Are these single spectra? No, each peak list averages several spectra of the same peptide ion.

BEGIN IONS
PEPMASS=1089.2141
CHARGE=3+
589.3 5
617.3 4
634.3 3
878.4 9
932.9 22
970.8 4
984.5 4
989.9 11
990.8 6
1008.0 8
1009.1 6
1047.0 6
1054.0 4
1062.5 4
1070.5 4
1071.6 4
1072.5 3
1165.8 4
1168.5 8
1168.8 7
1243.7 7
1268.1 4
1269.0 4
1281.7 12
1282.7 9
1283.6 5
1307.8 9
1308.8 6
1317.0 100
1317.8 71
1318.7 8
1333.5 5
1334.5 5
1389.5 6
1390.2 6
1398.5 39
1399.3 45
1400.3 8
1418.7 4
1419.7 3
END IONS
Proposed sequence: GGENIYPAELEDFFHKHPQVQEAQVVGVK [90%]
Mods: none
Calculated monoisotopic mass: 3264.6204 Da
From protein: Medium-chain acyl-CoA ligase ACSF2, mitochondrial (Acsf2, Q499N5)
Location: 516-544
Organism: Rattus norvegicus
Matched peaks: 1281.7 [y12]; 989.9 [y17++]; 1047.0 [y18++ +D]; 1168.5 [y20++ +LE]; 1268.1 [y22++ +AE]; 1317.0 [y23++ +P]; 878.4 [y23+++]; 1398.5 [y24++ +Y]; 932.9 [y24+++]; 634.3 [b6]; 1307.8 [y23-H2O++]; 617.3 [b6-NH3]; 1282.7 [y12 isotope]

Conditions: Species sampled: Rattus norvegicus. The fragmentation method was CID. Expect fragment mass errors of up to 0.5 m/z.